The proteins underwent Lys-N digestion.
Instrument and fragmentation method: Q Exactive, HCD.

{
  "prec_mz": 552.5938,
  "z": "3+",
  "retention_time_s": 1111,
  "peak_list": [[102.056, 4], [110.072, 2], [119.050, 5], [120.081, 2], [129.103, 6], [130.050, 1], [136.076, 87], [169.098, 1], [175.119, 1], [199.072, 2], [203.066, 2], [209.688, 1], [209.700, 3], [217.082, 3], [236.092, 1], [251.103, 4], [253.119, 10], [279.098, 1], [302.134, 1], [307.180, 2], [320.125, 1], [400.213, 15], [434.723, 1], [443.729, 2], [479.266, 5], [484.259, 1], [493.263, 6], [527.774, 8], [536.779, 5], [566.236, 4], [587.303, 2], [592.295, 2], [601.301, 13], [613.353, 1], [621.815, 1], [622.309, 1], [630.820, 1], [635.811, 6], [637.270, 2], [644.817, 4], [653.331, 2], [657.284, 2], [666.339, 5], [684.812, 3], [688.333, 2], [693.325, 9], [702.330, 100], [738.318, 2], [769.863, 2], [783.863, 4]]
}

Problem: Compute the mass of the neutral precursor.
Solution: It comes to 1654.760 Da, via (m/z − 1.00728) × 3.

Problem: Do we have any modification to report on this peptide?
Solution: Nope.

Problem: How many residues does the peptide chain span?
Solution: 15 amino acid residues.

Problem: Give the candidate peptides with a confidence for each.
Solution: {"KRGRDADSVSESDYA": "very strong, 99%"}

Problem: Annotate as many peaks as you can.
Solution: 102.06 = imm E, 136.08 = imm Y, 199.07 = internal SE-H2O, 203.07 = internal DS, 217.08 = internal SE, 251.10 = internal DY-CO, 253.12 = y2, 279.10 = internal DY, 302.13 = internal DSV, 307.18 = b5 2+, 400.21 = b7 2+, 434.72 = b8-H2O 2+, 443.73 = b8 2+, 484.26 = b9-H2O 2+, 493.26 = b9 2+, 527.77 = b10-H2O 2+, 536.78 = b10 2+, 592.30 = b11-H2O 2+, 601.30 = b11 2+, 613.35 = b5, 635.81 = b12-H2O 2+, 644.82 = b12 2+, 693.33 = b13-H2O 2+, 702.33 = b13 2+, 783.86 = b14 2+

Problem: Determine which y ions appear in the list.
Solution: y2.

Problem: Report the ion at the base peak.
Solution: m/z 702.330 is labelled b13 2+, which refers to the first 13 residues (KRGRDADSVSESD), charge 2+.

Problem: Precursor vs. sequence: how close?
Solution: Calc. m/z 552.5922, error +2.9 ppm.